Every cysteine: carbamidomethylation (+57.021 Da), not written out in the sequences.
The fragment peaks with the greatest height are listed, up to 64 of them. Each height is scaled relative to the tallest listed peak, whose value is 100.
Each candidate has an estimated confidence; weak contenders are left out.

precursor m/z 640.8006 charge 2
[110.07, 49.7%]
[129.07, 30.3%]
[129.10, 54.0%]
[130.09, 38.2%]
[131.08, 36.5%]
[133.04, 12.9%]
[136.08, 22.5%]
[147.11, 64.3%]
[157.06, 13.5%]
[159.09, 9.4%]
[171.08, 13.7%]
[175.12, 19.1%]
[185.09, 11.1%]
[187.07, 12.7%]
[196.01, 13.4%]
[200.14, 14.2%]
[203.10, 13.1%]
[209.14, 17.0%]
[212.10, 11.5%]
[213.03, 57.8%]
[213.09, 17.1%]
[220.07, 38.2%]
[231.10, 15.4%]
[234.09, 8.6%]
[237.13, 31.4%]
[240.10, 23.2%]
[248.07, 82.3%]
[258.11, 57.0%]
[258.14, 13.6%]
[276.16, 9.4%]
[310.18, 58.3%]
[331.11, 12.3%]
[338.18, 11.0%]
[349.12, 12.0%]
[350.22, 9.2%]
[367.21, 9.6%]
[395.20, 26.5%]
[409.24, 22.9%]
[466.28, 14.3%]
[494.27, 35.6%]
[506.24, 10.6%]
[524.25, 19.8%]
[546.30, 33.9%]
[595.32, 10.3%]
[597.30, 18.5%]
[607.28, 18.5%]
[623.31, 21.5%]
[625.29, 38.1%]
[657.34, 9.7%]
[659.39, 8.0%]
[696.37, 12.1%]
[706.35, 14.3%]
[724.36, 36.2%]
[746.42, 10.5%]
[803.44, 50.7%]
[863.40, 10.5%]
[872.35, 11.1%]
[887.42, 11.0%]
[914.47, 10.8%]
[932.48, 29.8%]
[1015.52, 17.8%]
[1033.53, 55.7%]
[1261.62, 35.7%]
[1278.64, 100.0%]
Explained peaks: 110.07 = immonium H, 129.10 = y(1)-H2O, 130.09 = y(1)-NH3, 133.04 = immonium C(cam), 136.08 = immonium Y, 147.11 = y(1), 220.07 = a(2), 248.07 = b(2), 258.14 = internal-GSL, 310.18 = y(2), 331.11 = b(3)-H2O, 338.18 = internal-SLH, 349.12 = b(3), 350.22 = internal-LHV, 395.20 = internal-GSLH, 409.24 = y(3), 546.30 = y(4), 659.39 = y(5), 746.42 = y(6), 803.44 = y(7), 872.35 = b(8), 914.47 = y(8)-H2O, 932.48 = y(8), 1015.52 = y(9)-H2O, 1033.53 = y(9)
Interpretation: SCTEGSLHVYK
Assignment confidence: 99%
Other contenders: nothing close
Chemical formula: C54H85N15O19S
Calculated monoisotopic mass: 1279.5867 Da
Error: -0.0 ppm
Share of listed intensity explained: 47%
Backbone bonds with an ion: 9 of 10
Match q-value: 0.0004
Measured neutral mass: 1279.587 Da

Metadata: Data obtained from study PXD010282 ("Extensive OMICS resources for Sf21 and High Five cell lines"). Organisms in this study: Spodoptera frugiperda and Trichoplusia ni. Sample conditions: strain: Sf21; material: cells; extract: tryptic peptides, high pH reversed-phase prefractionated; method: MaxQuant Andromeda peak list, HCD FTMS. Proteolytic enzyme: trypsin. Where isotope peaks gave a fragment's charge, it was converted to its singly charged m/z.